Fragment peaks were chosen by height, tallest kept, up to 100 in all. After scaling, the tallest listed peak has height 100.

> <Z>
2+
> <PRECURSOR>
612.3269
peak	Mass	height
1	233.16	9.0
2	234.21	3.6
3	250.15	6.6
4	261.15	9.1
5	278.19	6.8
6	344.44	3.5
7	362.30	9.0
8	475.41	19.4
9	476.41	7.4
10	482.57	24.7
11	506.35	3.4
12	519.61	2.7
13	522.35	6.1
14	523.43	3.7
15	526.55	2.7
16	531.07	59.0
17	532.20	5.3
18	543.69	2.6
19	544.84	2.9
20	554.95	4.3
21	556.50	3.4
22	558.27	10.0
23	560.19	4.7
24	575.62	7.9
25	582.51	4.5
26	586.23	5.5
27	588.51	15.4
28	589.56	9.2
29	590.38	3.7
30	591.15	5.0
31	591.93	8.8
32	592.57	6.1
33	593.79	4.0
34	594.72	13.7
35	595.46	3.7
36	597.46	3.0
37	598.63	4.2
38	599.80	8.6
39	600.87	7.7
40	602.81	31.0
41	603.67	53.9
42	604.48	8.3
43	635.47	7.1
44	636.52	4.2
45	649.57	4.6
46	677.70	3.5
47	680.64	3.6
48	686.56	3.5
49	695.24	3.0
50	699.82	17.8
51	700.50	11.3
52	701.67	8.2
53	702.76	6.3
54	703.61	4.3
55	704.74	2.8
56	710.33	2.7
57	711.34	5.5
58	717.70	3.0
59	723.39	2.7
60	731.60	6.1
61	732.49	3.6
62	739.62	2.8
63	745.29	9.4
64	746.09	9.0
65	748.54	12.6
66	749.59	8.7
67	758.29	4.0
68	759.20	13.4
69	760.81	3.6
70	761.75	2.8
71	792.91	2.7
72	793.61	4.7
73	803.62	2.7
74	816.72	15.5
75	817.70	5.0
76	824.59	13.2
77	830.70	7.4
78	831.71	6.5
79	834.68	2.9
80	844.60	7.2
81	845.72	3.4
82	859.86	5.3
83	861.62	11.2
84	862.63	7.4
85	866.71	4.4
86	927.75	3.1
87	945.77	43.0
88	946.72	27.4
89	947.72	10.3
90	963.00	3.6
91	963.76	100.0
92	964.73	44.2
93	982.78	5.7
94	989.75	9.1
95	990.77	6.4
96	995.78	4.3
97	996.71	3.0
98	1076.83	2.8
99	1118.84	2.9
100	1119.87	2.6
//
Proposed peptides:
1) YPPYQPIFAK, 98%
Elemental formula: C62H86N12O14 | Calculated mass: 1222.6386 Da | Precursor error: +0.5 ppm | Bonds covered: 2 of 9 | From protein: V-type proton ATPase subunit (SELMODRAFT_176203, D8RLD7)
Ions assigned: 233.16 (a(2)), 261.15 (b(2)), 482.57 (y(8)^2), 531.07 (y(9)^2), 558.27 (y(5)-17), 603.67 (prec-18^2), 963.76 (y(8)), 964.73 (y(8) iso1)

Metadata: The sample is from Selaginella moellendorffii. The digest was prepared with trypsin. The instrument was Orbitrap Fusion Lumos. Fragments were measured at unit resolution, so match them within 0.5 m/z.